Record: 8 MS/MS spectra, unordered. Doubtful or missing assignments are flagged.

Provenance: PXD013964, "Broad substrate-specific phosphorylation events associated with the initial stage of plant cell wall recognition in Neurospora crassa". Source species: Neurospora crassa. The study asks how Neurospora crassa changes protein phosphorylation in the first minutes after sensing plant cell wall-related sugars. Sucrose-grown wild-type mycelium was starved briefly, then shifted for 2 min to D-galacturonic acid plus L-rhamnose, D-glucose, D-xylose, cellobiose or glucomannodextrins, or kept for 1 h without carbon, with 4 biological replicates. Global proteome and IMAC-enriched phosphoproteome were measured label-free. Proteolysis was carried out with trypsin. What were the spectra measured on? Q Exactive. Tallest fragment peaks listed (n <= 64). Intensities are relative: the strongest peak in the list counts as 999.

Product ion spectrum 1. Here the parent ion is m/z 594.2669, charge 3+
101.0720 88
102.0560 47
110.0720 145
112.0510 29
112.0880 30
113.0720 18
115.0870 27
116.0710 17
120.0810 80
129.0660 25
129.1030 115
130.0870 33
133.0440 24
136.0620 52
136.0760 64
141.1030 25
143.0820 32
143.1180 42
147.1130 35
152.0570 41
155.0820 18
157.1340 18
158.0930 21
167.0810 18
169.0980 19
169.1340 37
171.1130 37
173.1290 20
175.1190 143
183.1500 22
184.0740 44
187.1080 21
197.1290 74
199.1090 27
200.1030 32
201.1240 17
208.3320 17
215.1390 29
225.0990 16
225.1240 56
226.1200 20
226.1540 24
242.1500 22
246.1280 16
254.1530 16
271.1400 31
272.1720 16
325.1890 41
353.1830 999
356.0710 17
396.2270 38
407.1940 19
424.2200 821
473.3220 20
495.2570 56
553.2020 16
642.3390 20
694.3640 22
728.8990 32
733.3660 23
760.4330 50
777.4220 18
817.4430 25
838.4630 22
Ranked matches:
* HSGSS[+79.9663]DEQLGTELGKR, about even
* HSGS[+79.9663]SDEQLGTELGKR, about even
* HS[+79.9663]GSSDEQLGTELGKR, less likely
Organism: Neurospora crassa
Peak labels for the leading candidate:
175.1190	y1
473.3220	y4
760.4330	y7
225.0990	b2
158.0930	y1-NH3
553.2020	b6-H3PO4
101.0720	Imm-Q
102.0560	Imm-E
110.0720	Imm-H
112.0880	Imm-R-NH3

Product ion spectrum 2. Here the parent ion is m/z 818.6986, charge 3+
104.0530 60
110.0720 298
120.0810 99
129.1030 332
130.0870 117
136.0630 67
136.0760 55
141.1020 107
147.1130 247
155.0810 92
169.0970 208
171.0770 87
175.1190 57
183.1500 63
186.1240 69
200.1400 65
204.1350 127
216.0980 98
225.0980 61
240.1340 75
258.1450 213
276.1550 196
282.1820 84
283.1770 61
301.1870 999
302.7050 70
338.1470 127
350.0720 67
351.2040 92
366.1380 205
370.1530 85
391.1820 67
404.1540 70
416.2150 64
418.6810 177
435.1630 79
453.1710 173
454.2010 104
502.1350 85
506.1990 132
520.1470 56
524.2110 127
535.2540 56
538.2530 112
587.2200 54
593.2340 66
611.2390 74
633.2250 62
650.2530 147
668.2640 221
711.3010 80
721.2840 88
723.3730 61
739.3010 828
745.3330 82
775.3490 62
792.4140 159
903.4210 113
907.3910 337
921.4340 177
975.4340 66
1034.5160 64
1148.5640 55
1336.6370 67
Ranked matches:
* [+42.0106]-ADHSASGAPALSTNIES[+79.9663]GKFDEK, almost certain
Modifications: acetylation on the N-terminus and phosphorylation on S17
Monoisotopic mass: 2453.0748 Da
Precursor mass error: -0.3 ppm
Bond coverage: 13 of 22
Organism: Neurospora crassa
Stretches of unproven order: A1-H3, L11-S17, G18-K19
Peak labels:
147.1130	y1
276.1550	y2
391.1820	y3
538.2530	y4
723.3730	y6
366.1380	b3
453.1710	b4
524.2110	b5
611.2390	b6
668.2640	b7
739.3010	b8
370.1530	b8 2+
418.6810	b9 2+
907.3910	b10
454.2010	b10 2+
129.1030	y1-H2O
130.0870	y1-NH3
258.1450	y2-H2O
921.4340	y8-H3PO4
1034.5160	y9-H3PO4
1148.5640	y10-H3PO4
1336.6370	y12-H3PO4
435.1630	b4-H2O
506.1990	b5-H2O
593.2340	b6-H2O
650.2530	b7-H2O
721.2840	b8-H2O
338.1470	a3
711.3010	a8
141.1020	internal AP-CO
169.0970	internal AP
186.1240	internal GK
216.0980	internal TN
225.0980	internal HS
240.1340	internal APA
282.1820	internal PAL
416.2150	internal LSTN
110.0720	Imm-H
120.0810	Imm-F

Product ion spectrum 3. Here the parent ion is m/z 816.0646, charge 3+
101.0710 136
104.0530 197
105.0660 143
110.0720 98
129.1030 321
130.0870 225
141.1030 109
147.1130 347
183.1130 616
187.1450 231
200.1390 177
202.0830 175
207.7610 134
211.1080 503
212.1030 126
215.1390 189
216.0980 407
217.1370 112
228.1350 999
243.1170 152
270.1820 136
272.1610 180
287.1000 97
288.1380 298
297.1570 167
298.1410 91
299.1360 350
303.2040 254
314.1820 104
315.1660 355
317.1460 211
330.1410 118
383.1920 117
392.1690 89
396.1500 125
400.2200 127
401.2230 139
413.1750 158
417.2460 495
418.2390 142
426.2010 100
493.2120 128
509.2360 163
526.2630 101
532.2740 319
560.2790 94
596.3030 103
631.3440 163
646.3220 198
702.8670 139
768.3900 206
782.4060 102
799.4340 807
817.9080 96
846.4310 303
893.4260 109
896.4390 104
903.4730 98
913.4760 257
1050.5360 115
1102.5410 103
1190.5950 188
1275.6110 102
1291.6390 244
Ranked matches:
* LNSQTIGVMITAS[+79.9663]HNPAVDNGVK, highly likely
* LNSQTIGVMIT[+79.9663]ASHNPAVDNGVK, less likely
Modifications: phosphorylation on S13
Monoisotopic mass: 2445.1723 Da
Precursor mass error: -0.1 ppm
Bond coverage: 10 of 22
Organism: Neurospora crassa
Stretches of unproven order: L1-N2, Q4-S13, P16-A17, G21-V22
Peak labels for the leading candidate:
147.1130	y1
303.2040	y3
417.2460	y4
532.2740	y5
631.3440	y6
799.4340	y8
400.2200	y8 2+
913.4760	y9
1050.5360	y10
228.1350	b2
315.1660	b3
129.1030	y1-H2O
130.0870	y1-NH3
782.4060	y8-NH3
560.2790	y11-H3PO4 2+
1190.5950	y12-H3PO4
1291.6390	y13-H3PO4
646.3220	y13-H3PO4 2+
702.8670	y14-H3PO4 2+
768.3900	y15-H3PO4 2+
846.4310	y17-H3PO4 2+
211.1080	b2-NH3
297.1570	b3-H2O
298.1410	b3-NH3
426.2010	b4-NH3
526.2630	b5-H2O
200.1390	a2
187.1450	internal TI-CO
202.0830	internal NS
212.1030	internal NP
215.1390	internal TI
216.0980	internal SQ
270.1820	internal IGV
272.1610	internal TIG
287.1000	internal DNG
288.1380	internal GVM
299.1360	internal SQT-H2O
317.1460	internal SQT
330.1410	internal NSQ
383.1920	internal PAVD
401.2230	internal IGVM
101.0710	Imm-Q
104.0530	Imm-M
110.0720	Imm-H

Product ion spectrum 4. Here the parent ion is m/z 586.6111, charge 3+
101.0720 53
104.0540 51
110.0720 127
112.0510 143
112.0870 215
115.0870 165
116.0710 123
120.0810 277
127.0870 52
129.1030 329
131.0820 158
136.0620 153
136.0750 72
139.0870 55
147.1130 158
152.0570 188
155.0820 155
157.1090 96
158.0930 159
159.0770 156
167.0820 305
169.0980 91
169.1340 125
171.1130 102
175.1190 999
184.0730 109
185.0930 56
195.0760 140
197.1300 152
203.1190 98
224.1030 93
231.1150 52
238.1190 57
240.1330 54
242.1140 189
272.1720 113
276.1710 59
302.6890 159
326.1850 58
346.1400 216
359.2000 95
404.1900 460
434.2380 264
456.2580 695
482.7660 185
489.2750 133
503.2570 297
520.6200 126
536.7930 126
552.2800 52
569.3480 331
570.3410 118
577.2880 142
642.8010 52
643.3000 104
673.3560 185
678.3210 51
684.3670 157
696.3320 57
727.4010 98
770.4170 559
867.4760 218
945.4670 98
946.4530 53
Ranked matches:
* GSLTNS[+79.9663]PGPPPGLVGGDR, highly likely
Modifications: phosphorylation on S6
Monoisotopic mass: 1756.8145 Da
Precursor mass error: -1.7 ppm
Bond coverage: 8 of 17
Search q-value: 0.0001
Organism: Neurospora crassa
Stretches of unproven order: G1-N5, S6-G8, G12-L13, G15-D17
Peak labels:
175.1190	y1
404.1900	y4
503.2570	y5
673.3560	y7
770.4170	y8
867.4760	y9
434.2380	y9 2+
482.7660	y10 2+
643.3000	y13 2+
157.1090	y1-H2O
158.0930	y1-NH3
240.1330	b3-H2O
696.3320	b8-H3PO4
112.0870	Imm-R-NH3

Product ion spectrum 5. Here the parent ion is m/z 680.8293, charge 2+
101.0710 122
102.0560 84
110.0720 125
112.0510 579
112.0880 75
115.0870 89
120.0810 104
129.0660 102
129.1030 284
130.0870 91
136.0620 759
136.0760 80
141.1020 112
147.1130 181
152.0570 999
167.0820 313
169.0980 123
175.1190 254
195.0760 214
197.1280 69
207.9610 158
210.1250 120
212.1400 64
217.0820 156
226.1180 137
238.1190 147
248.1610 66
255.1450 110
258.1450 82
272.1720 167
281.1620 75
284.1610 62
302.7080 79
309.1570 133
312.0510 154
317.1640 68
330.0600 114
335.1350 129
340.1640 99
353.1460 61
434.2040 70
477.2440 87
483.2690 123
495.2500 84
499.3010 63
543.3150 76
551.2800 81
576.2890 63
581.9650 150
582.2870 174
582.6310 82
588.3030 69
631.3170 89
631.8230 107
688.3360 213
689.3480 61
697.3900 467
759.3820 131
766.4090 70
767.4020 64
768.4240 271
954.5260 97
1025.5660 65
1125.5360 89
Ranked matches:
* AS[+79.9663]PASVAPGGPIEK, highly likely
Modifications: phosphorylation on S2
Monoisotopic mass: 1359.6435 Da
Precursor mass error: +0.4 ppm
Bond coverage: 6 of 13
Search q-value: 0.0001
Organism: Neurospora crassa
Stretches of unproven order: A1-P3, S5-V6, P8-G9, G10-E13
Peak labels:
147.1130	y1
543.3150	y5
697.3900	y7
768.4240	y8
954.5260	y10
1025.5660	y11
129.1030	y1-H2O
130.0870	y1-NH3
258.1450	y2-H2O
238.1190	b3-H3PO4
309.1570	b4-H3PO4
102.0560	Imm-E

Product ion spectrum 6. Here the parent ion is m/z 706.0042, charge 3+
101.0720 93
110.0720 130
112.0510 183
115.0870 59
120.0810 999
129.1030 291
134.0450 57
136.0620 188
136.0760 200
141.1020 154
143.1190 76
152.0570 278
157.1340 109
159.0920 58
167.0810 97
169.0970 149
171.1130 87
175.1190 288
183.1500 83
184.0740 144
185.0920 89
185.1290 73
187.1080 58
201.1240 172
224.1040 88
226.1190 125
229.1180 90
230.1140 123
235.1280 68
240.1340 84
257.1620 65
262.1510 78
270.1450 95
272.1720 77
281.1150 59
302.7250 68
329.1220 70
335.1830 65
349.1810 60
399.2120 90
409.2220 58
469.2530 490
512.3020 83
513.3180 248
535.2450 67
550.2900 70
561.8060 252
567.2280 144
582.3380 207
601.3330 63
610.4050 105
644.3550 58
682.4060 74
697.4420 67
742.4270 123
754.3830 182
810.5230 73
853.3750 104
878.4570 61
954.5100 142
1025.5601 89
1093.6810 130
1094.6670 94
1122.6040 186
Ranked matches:
* AGSPRPMPGT[+79.9663]PRYAEHRR, about even
* AGSPRPMPGTPRY[+79.9663]AEHRR, less likely
Peak labels for the leading candidate:
175.1190	y1
469.2530	b5
235.1280	b5 2+
349.1810	b7 2+
101.0720	a2
110.0720	Imm-H
136.0760	Imm-Y

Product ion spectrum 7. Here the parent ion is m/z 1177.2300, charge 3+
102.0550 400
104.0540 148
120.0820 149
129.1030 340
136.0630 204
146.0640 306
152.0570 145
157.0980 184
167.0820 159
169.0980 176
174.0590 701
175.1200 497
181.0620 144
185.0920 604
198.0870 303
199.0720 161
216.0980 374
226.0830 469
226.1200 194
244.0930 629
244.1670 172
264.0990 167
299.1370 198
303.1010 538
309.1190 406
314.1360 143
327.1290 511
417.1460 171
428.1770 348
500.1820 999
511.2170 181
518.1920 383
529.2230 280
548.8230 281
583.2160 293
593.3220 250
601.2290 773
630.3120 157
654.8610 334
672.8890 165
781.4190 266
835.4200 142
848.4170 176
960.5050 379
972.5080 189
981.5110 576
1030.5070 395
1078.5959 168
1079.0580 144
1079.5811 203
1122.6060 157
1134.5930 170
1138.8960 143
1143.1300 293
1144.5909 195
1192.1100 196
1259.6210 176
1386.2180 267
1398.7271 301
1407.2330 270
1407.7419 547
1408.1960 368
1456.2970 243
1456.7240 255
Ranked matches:
* [+42.0106]-MENTTPSENTPLLPTTTPSS[+79.9663]PDVSRPTRPQR, more likely than not
* [+42.0106]-MENTTPSENTPLLPTTTPS[+79.9663]SPDVSRPTRPQR, less likely
Organism: Neurospora crassa
Peak labels for the leading candidate:
175.1200	y1
548.8230	y9 2+
654.8610	y11 2+
1030.5070	y18 2+
1192.1100	y21 2+
174.0590	b1
303.1010	b2
417.1460	b3
518.1920	b4
781.4190	y14-H3PO4 2+
981.5110	y18-H3PO4 2+
1134.5930	y20-H2O 2+
1143.1300	y21-H3PO4 2+
1407.2330	y26-H3PO4 2+
500.1820	b4-H2O
601.2290	b5-H2O
146.0640	a1
314.1360	internal PSE
428.1770	internal PSEN
102.0550	Imm-E
104.0540	Imm-M
1407.7419	y26-H3PO4 2+ isotope

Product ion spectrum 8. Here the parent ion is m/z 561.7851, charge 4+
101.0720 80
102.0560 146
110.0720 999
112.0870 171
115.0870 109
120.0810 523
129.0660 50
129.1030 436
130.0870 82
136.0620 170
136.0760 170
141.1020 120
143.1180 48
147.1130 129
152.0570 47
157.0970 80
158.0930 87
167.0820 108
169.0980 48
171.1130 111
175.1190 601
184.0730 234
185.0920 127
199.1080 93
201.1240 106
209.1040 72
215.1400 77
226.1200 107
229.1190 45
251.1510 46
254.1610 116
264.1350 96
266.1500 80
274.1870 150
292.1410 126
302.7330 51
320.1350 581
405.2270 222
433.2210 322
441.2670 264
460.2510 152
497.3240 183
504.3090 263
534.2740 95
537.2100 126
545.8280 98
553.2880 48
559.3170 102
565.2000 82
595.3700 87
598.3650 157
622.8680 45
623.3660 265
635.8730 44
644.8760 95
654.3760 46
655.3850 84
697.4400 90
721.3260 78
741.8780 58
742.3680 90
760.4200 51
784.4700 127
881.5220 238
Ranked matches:
* RAS[+79.9663]AALAHPTT[+79.9663]PVRPQAALR, more likely than not
* RAS[+79.9663]AALAHPT[+79.9663]TPVRPQAALR, less likely
Organism: Neurospora crassa
Peak labels for the leading candidate:
175.1190	y1
655.3850	y6
504.3090	y9 2+
537.2100	b5
721.3260	b7
158.0930	y1-NH3
545.8280	y10-H3PO4 2+
644.8760	y12-H3PO4 2+
623.3660	b7-H3PO4
760.4200	b8-H3PO4
110.0720	Imm-H
112.0870	Imm-R-NH3